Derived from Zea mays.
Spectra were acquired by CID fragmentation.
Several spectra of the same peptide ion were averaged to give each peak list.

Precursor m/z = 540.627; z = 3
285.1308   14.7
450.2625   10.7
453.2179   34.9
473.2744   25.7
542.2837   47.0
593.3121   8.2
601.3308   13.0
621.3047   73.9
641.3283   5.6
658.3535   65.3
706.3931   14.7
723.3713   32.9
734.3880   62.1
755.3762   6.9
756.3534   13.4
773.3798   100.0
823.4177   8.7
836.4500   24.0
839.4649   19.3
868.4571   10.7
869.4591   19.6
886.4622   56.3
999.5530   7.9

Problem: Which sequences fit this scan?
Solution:
1. HFPAPALLDGQGLQR	almost certain, 99%

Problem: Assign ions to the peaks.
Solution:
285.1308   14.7 [b2]
450.2625   10.7 [internal-PAPAL]
453.2179   34.9 [b4]
473.2744   25.7 [y4]
542.2837   47.0 [unknown]
593.3121   8.2 [a6]
601.3308   13.0 [y5]
621.3047   73.9 [b6]
641.3283   5.6 [y6-NH3]
658.3535   65.3 [y6]
706.3931   14.7 [a7]
723.3713   32.9 [b14++]
734.3880   62.1 [b7]
755.3762   6.9 [y7-H2O]
756.3534   13.4 [y7-NH3]
773.3798   100.0 [y7]
823.4177   8.7 [unknown]
836.4500   24.0 [unknown]
839.4649   19.3 [unknown]
868.4571   10.7 [y8-H2O]
869.4591   19.6 [unknown]
886.4622   56.3 [y8]
999.5530   7.9 [y9]

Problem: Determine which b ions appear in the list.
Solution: b2, b4, b6, b7 and b14.

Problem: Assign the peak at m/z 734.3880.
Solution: m/z: 734.3880 | Ion: b7 | Description: the first 7 residues (HFPAPAL), charge 1+

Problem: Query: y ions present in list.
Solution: y4, y5, y6, y7, y8 and y9.